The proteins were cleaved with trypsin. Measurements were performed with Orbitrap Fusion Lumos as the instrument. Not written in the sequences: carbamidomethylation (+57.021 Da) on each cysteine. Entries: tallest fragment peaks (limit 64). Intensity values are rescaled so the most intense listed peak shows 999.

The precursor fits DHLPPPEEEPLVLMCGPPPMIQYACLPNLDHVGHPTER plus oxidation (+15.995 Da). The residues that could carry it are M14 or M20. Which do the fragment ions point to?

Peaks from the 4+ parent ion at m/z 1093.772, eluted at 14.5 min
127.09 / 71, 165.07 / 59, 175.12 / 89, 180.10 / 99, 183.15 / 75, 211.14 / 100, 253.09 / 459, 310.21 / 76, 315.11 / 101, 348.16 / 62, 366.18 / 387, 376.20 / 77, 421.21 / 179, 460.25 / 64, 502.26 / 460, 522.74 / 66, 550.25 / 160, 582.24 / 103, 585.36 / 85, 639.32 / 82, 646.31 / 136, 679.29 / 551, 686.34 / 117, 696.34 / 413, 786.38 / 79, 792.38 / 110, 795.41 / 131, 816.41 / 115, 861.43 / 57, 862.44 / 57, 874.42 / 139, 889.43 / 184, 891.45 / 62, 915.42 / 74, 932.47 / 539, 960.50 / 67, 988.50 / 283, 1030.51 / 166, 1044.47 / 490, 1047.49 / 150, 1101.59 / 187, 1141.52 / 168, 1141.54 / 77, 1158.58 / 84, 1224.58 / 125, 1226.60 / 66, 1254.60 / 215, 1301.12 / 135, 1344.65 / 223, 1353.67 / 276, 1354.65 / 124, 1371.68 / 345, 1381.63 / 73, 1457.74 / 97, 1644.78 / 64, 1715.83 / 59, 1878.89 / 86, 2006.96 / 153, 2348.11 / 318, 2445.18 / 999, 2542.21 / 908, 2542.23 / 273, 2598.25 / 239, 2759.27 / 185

The observation of y21 at 2445.18, y22 at 2542.23 and y24 at 2759.27 is consistent with M14 and inconsistent with M20. The modified site is M14, giving DHLPPPEEEPLVLM[Oxidation]CGPPPMIQYACLPNLDHVGHPTER.

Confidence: strong, 90%
Lower-ranked matches: DHLPPPEEEPLVLMCGPPPM[Oxidation]IQYACLPNLDHVGHPTER - very weak, 5%
Annotation, assuming the first: [(175.12, "y1"), (183.15, "int. LP-28"), (211.14, "int. LP"), (253.09, "b2"), (310.21, "int. PLV"), (315.11, "int. CGP"), (348.16, "b3-18"), (366.18, "b3"), (421.21, "int. PPPE"), (502.26, "y4"), (522.74, "b9^2"), (550.25, "int. PPPEE"), (639.32, "y5"), (679.29, "int. PPPEEE"), (686.34, "y12^2"), (696.34, "y6"), (786.38, "b7"), (795.41, "y7"), (915.42, "b8"), (932.47, "y8"), (1044.47, "b9"), (1047.49, "y9"), (1141.52, "b10"), (1226.60, "a11"), (1254.60, "b11"), (1353.67, "b12"), (1354.65, "y12-17"), (1371.68, "y12"), (1644.78, "y14"), (1715.83, "y15"), (1878.89, "y16"), (2006.96, "y17"), (2348.11, "y20"), (2445.18, "y21"), (2542.23, "y22"), (2759.27, "y24")]